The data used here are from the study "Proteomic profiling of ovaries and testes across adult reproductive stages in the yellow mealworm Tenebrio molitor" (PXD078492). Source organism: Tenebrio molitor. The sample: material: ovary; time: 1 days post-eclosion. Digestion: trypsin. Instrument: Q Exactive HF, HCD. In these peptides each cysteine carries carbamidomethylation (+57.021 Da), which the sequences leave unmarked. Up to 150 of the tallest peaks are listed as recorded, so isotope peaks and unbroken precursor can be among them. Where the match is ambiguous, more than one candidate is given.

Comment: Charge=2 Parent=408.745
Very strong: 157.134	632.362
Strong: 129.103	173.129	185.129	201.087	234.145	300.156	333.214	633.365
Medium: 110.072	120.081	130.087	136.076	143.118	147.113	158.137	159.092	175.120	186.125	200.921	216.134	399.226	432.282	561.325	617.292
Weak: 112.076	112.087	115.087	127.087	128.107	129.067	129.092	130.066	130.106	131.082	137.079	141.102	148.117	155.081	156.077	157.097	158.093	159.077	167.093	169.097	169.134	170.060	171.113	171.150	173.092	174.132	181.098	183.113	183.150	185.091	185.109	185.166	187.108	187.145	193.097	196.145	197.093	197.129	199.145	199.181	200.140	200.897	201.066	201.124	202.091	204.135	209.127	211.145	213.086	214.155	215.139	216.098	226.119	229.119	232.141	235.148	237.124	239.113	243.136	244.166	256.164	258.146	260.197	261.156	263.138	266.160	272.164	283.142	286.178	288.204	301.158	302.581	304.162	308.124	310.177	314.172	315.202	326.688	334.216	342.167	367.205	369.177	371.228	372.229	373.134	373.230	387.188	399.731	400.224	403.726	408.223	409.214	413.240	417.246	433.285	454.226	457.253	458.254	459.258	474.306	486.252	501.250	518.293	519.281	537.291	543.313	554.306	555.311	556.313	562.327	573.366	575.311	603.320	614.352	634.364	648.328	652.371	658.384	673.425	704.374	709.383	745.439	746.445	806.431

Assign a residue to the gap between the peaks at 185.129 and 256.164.
Measured gap 71.035 versus residue mass 71.037: a match to alanine (A).

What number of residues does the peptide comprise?
Peptide length = 8 residues.

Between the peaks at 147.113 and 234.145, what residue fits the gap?
Subtraction gives 87.032, which matches the residue mass of serine (S) (87.032).

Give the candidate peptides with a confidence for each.
ALAEVVSK [confident, 99%]

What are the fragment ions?
y1+ +K 147.11
y2+ +S 234.15
y3+ +V 333.21
y4+ +V 432.28
y5+ +E 561.33
y6+ +A 632.36
y7+ +L 745.44
y7++ 373.23
b2+ +AL 185.13
b3+ +A 256.16
y1-H2O+ 129.10
y1-NH3+ 130.09
y2-H2O+ 216.13
y3-H2O+ 315.20
y5-H2O+ 543.31
y5-H2O++ 272.16
y6-H2O+ 614.35
b7-H2O+ 652.37
a2+ 157.13
int(VS-H2O) 169.10
int(VV-CO) 171.15
int(AE-CO) 173.09
int(VS) 187.11
int(VV) 199.15
int(AE) 201.09
int(EV-CO) 201.12
int(EV) 229.12
int(VVS) 286.18
int(AEV) 300.16
int(LAE) 314.17
int(AEVV) 399.23
int(LAEV) 413.24
y1-H2O+ M+1 130.11
y1+ M+1 148.12
a2+ M+1 158.14
int(AE) M+1 202.09
y2+ M+1 235.15
int(AEV) M+1 301.16
y3+ M+1 334.22
y4+ M+1 433.29
y5+ M+1 562.33
y6+ M+1 633.37
y6+ M+2 634.36
y7+ M+1 746.45

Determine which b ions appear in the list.
b2 and b3.

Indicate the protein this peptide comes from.
CRAL-TRIO domain-containing protein (GEV33_008845, A0A8J6HGX4), residues 351 to 358.

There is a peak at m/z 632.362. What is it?
The peak at m/z 632.362 belongs to y6+, i.e. the last 6 residues (AEVVSK), charge 1+.